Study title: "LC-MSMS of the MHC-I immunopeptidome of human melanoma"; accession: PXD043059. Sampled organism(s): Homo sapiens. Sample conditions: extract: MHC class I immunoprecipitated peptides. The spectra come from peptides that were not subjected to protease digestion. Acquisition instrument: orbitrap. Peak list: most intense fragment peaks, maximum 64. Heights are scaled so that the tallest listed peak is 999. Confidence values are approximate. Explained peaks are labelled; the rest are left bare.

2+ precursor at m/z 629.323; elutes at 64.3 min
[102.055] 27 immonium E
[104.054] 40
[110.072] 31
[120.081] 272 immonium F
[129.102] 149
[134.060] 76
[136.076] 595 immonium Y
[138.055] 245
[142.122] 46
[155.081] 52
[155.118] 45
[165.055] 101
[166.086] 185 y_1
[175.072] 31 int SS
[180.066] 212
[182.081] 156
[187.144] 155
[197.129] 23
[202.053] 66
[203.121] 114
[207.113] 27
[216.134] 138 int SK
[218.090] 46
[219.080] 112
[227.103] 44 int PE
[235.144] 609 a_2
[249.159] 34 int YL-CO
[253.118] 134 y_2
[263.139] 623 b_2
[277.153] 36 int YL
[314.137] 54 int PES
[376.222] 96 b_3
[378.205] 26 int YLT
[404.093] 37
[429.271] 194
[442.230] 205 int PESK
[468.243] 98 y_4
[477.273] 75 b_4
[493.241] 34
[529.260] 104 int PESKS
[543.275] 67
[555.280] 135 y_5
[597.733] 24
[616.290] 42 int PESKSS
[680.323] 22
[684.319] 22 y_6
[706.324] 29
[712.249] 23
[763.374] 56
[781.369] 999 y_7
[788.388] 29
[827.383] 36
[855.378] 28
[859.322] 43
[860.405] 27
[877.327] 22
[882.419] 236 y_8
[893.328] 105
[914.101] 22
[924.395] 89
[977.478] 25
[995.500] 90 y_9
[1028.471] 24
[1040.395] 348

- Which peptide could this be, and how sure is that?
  {"VYLTPESKSSF": "99%"}

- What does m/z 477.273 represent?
  You are looking at b_4 at m/z 477.273, which corresponds to the first 4 residues (VYLT), charge 1+.